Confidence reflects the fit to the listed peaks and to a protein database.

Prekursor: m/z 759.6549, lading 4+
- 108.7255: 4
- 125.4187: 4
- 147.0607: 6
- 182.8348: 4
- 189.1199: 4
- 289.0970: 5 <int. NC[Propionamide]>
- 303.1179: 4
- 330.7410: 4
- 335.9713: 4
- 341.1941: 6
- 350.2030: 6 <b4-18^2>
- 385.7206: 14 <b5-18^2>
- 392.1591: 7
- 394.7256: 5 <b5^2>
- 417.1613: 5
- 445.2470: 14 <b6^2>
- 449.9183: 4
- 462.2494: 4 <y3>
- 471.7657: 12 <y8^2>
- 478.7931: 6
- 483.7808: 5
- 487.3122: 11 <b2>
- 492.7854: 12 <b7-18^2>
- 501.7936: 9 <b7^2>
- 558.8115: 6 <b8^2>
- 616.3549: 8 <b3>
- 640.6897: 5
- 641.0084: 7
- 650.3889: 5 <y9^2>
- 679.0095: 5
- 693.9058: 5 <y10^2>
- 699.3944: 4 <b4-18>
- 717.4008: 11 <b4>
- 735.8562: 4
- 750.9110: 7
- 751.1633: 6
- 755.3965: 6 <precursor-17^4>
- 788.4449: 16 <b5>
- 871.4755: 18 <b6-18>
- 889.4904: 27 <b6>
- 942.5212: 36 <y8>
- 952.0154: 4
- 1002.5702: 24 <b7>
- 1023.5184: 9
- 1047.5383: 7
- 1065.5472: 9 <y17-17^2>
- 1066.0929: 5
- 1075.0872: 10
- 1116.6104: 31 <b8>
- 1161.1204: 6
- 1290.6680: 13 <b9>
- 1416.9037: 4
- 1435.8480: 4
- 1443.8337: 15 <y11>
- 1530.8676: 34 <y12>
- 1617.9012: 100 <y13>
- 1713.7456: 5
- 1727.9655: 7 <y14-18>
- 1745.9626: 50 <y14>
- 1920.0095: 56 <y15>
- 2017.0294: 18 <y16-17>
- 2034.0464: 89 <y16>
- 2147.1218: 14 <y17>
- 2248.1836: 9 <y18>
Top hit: EK[TMT6plex]ETATLNC[Propionamide]QSSGSK[TMT6plex]PAAQLTWR
Probability correct: 0.75
Not ruled out: K[TMT6plex]EETATLNC[Propionamide]QSSGSK[TMT6plex]PAAQLTWR 0.20
The order of two neighbouring residues is in doubt.

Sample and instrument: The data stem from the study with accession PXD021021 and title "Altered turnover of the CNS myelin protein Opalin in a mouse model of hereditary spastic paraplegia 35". The sample material stems from Mus musculus. Sample conditions: material: brain myelin; mixed conditions: wild type and FA2H knockout at 6, 13 and 17 months. The proteins were cleaved with trypsin. MS instrument: LTQ Orbitrap Velos. Fragment peaks have been charge-reduced to 1+ wherever their charge could be determined.